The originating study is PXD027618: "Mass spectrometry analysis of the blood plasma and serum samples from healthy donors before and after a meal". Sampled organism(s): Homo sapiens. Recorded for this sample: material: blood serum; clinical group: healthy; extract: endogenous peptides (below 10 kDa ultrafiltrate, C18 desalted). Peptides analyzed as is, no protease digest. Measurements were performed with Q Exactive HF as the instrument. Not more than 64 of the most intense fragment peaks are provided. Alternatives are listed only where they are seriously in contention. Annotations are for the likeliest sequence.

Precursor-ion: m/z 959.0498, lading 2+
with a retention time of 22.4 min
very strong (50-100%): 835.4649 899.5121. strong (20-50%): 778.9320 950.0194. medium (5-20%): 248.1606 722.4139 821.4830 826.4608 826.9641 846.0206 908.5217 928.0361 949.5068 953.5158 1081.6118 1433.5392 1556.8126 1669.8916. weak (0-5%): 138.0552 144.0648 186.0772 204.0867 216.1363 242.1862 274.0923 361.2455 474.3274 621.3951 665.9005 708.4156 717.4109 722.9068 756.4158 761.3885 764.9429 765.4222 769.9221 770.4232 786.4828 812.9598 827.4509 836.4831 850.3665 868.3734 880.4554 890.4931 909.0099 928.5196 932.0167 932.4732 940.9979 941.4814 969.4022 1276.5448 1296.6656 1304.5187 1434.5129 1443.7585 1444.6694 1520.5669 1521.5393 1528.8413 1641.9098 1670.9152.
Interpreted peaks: int. KS 216.1363; int. LK 242.1862; y2 248.1606; y3 361.2455; y4 474.3274; y5 621.3951; b14-18(2+) 769.9221; b14-17(2+) 770.4232; b14(2+) 778.9320; b15-18(2+) 826.4608; b15-17(2+) 826.9641; b15(2+) 835.4649; y7 836.4831; y15(2+) 846.0206; b16-18(2+) 890.4931; b16(2+) 899.5121; prec-18(2+) 950.0194; b9 953.5158; b10 1081.6118; b12 1296.6656; b13 1443.7585; a14 1528.8413; b14 1556.8126; b15 1669.8916; b15 13C 1670.9152
Candidate: [Gln->pyro-Glu]-QDGGKSRLKKSQFLIKT
Estimated confidence: secure, 99%
Modified residues: cyclisation to pyroglutamate on the N-terminus | Formula: C85H145N25O25 | Explained intensity: 72% | Protein: Coagulation factor V (F5, P12259) | Protein positions: 1013-1029 | Species: Homo sapiens